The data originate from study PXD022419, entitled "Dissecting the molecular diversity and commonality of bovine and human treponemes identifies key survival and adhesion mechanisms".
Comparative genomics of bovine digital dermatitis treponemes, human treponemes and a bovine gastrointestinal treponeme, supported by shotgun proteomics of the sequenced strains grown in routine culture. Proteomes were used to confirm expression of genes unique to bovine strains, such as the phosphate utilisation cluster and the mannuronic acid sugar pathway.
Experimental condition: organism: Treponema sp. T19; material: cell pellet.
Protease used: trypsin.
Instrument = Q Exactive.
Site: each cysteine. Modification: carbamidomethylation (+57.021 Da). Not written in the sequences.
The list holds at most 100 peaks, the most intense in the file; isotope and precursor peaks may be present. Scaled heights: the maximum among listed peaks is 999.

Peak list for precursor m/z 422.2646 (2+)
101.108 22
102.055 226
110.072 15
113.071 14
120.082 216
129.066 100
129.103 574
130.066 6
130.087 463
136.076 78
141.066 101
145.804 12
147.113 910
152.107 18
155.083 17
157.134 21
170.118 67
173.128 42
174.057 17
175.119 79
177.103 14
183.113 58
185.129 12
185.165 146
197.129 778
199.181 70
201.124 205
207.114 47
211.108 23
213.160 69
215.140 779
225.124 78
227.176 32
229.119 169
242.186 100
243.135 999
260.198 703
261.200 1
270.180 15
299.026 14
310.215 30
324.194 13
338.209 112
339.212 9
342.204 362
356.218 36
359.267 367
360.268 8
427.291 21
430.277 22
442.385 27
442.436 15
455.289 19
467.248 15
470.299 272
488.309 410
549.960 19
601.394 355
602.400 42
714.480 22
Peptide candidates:
  ELLEVLK: 95%
Mods: none
Chemical formula: C39H70N8O12
Theoretical neutral mass: 842.5113 Da
Precursor mass error: +3.9 ppm
Backbone bonds with an ion: 6 of 6
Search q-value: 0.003
Residues the ladder does not order: none
Peak assignments: 101.108 -> immonium K, 102.055 -> a_1, 129.103 -> y_1-H2O, 130.087 -> y_1-NH3, 147.113 -> y_1, 185.165 -> int VL-CO, 199.181 -> int LL-CO, 201.124 -> int EV-CO, 211.108 -> int EV-H2O, 213.160 -> int VL, 215.140 -> a_2, 225.124 -> b_2-H2O, 227.176 -> int LL, 229.119 -> int EV, 242.186 -> y_2-H2O, 243.135 -> b_2, 260.198 -> y_2, 261.200 -> y_2 13C, 324.194 -> int LEV-H2O, 338.209 -> b_3-H2O, 339.212 -> b_3-H2O 13C, 342.204 -> int LEV, 356.218 -> b_3, 359.267 -> y_3, 360.268 -> y_3 13C, 455.289 -> int LLEV, 467.248 -> b_4-H2O, 470.299 -> y_4-H2O, 488.309 -> y_4, 601.394 -> y_5, 602.400 -> y_5 13C, 714.480 -> y_6